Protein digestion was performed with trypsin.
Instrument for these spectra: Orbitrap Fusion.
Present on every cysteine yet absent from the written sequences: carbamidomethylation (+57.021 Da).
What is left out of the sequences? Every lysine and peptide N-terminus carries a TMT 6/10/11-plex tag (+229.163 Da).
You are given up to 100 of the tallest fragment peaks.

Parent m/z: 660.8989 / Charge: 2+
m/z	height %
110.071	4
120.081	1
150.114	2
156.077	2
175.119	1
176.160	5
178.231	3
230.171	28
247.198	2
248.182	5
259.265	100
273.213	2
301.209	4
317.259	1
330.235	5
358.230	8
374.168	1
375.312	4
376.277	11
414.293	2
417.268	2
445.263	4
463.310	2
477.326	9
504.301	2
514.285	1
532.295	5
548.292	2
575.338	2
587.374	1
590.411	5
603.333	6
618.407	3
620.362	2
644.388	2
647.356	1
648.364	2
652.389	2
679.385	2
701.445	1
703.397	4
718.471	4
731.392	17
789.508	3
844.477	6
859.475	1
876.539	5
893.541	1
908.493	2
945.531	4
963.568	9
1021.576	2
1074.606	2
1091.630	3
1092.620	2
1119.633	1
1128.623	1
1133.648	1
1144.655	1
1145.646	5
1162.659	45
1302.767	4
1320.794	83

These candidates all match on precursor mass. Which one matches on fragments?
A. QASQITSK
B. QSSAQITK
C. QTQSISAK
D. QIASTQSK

The answer is B. The number of matched b and y ions is 5 for A, 14 for B, 4 for C and 5 for D.

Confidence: confident
Peak labels:
y1: 376.277
y2: 477.326
y3: 590.411
y4: 718.471
y5: 789.508
y6: 876.539
y7: 963.568
b1: 358.230
b2: 445.263
b3: 532.295
b4: 603.333
b5: 731.392
b6: 844.477
b7: 945.531
y4-NH3: 701.445
b3-H2O: 514.285
a1: 330.235
a2: 417.268
a3: 504.301
a4: 575.338
a5: 703.397
prec-NH3(2+): 652.389
prec: 1320.794
internal-SSAQ: 374.168
intact tag: 230.171